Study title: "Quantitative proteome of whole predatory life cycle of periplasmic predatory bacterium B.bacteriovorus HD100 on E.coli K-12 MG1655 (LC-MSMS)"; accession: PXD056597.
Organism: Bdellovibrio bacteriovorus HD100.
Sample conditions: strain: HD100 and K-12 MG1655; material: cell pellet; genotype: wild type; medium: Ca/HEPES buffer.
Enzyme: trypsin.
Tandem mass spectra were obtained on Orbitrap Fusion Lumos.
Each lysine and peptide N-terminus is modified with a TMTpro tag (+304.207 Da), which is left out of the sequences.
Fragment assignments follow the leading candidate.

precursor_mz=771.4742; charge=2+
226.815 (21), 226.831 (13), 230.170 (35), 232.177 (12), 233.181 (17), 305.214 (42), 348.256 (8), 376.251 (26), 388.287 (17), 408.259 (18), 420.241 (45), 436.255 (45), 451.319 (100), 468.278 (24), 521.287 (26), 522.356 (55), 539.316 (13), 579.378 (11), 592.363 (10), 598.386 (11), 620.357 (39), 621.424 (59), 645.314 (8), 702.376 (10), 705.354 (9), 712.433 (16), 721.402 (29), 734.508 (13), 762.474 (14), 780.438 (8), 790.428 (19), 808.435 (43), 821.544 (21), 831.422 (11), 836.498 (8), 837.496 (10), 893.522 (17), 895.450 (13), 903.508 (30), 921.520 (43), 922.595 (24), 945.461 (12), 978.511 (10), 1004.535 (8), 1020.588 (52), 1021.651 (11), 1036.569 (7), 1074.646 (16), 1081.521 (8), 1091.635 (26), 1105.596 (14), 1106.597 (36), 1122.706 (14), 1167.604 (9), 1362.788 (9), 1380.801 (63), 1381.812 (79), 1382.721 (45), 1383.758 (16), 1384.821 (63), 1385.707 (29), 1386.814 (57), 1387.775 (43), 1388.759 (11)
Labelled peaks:
  451.319 y1
  621.424 y3
  522.356 y2
  1020.588 b7
  420.241 b1
  808.435 b5
  921.520 b6
  305.214 tag ion
  620.357 b3
  903.508 b6-H2O
  721.402 b4
  521.287 b2
  1091.635 b8
  922.595 y6
  821.544 y5
  790.428 b5-H2O
  893.522 a6
  1122.706 y8
  762.474 prec-H2O^2
  734.508 y4
  1021.651 y7
  592.363 a3
  780.438 a5
What it could be: {"DTVTSIVAK": 0.99}
Modifications: only the fixed ones | Matched intensity: 45% | Bond coverage: 8 of 8 | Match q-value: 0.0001 | From protein: Porin (Bd0459, Q6MQK7) | Protein's organism: Bdellovibrio bacteriovorus | Observed mass: 1540.934 Da
Probably co-isolated: AYYENFK, 2+, precursor 771.93. Ions: b2 539.316, y2 598.386, b3 702.376, y3 712.433, b4 831.422, b5 945.461, y5 1004.535, y6 1167.604